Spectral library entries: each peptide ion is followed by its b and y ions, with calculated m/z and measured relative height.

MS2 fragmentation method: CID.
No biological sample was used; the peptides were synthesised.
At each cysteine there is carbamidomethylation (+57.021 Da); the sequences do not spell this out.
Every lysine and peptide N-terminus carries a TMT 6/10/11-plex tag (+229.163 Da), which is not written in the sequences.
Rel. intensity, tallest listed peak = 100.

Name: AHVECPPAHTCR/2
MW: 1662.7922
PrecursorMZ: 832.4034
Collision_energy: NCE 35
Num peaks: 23
301.207 41 b1
335.150 12 y2
436.197 9 y3
438.266 64 b2
537.335 100 b3
573.256 11 y4
614.808 22 b9++
644.293 3 y5
665.332 29 b10++
666.377 74 b4
682.303 40 y11++
741.346 43 y6
826.408 7 b5
838.399 27 y7
923.461 6 b6
998.430 94 y8
1091.551 19 b8
1127.472 73 y9
1226.541 64 y10
1228.609 9 b9
1329.657 7 b10
1363.599 17 y11
1489.688 6 b11

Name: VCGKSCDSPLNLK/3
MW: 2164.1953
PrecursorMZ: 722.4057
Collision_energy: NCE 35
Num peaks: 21
329.239 3 b1
358.747 2 y4++
376.276 9 y1
452.278 2 b4++
489.360 7 y2
508.303 2 y7++
546.291 1 b3
575.809 3 b6++
588.318 2 y8++
603.403 7 y3
633.323 100 b7++
676.839 16 b8++
781.907 5 b10++
813.540 11 y5
838.974 15 y11++
895.471 10 b12++
900.572 38 y6
903.549 2 b4
918.989 9 y12++
1015.599 2 y7
1265.638 2 b7

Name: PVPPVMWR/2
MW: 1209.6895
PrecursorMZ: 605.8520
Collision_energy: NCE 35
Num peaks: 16
175.119 3 y1
327.223 6 b1
344.684 9 y5++
361.198 3 y2
393.210 3 y6++
426.291 64 b2
492.239 6 y3
523.344 3 b3
591.307 4 y4
620.397 3 b4
688.360 6 y5
719.465 23 b5
785.413 100 y6
850.506 32 b6
884.481 8 y7
1036.585 12 b7

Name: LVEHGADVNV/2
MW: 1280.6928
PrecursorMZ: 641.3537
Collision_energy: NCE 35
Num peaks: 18
232.129 1 y2
343.254 1 b1
383.226 3 b5++
418.745 4 b6++
442.323 2 b2
446.225 1 y4
476.258 59 b7++
517.262 1 y5
525.793 31 b8++
571.365 5 b3
574.283 6 y6
582.814 100 b9++
708.424 8 b4
711.342 2 y7
765.446 2 b5
836.483 5 b6
951.510 5 b7
1050.578 4 b8

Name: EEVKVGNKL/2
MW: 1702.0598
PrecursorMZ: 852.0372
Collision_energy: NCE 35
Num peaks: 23
330.716 5 y4++
359.213 12 b1
472.794 3 b4++
488.255 33 b2
489.360 17 y2
522.329 3 b5++
550.839 2 b6++
558.879 10 y6++
587.324 16 b3
603.403 9 y3
607.861 9 b7++
608.413 37 y7++
660.424 63 y4
672.934 33 y8++
759.493 41 y5
786.490 100 b8++
944.582 55 b4
1043.650 41 b5
1100.672 8 b6
1116.750 33 y6
1214.714 17 b7
1215.819 29 y7
1344.861 15 y8

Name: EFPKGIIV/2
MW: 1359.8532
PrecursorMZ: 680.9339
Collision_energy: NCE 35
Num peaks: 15
231.170 1 y2
359.213 19 b1
480.800 12 b4++
501.831 3 y7++
506.281 19 b2
509.310 27 b5++
565.852 93 b6++
603.334 3 b3
622.394 100 b7++
758.534 2 y5
855.586 27 y6
960.592 1 b4
1002.655 21 y7
1017.613 2 b5
1130.697 4 b6

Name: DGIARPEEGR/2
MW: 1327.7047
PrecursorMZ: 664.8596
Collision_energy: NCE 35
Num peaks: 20
232.140 14 y2
345.197 17 b1
361.183 8 y3
371.724 1 b5++
372.193 5 y6++
402.219 1 b2
484.772 4 b7++
492.765 100 y9++
515.303 3 b3
549.293 4 b8++
577.804 18 b9++
586.340 53 b4
587.278 44 y5
742.441 6 b5
743.379 3 y6
814.417 2 y7
968.536 10 b7
984.522 15 y9
1097.579 17 b8
1154.600 4 b9

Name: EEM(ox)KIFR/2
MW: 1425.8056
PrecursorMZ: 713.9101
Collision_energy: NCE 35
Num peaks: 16
322.187 21 y2
359.213 34 b1
396.768 2 y4++
435.271 21 y3
470.286 32 y5++
488.255 63 b2
534.807 100 y6++
553.320 8 b5++
626.854 49 b6++
635.291 84 b3
792.529 19 y4
939.565 47 y5
992.549 34 b4
1068.607 10 y6
1105.633 9 b5
1252.701 59 b6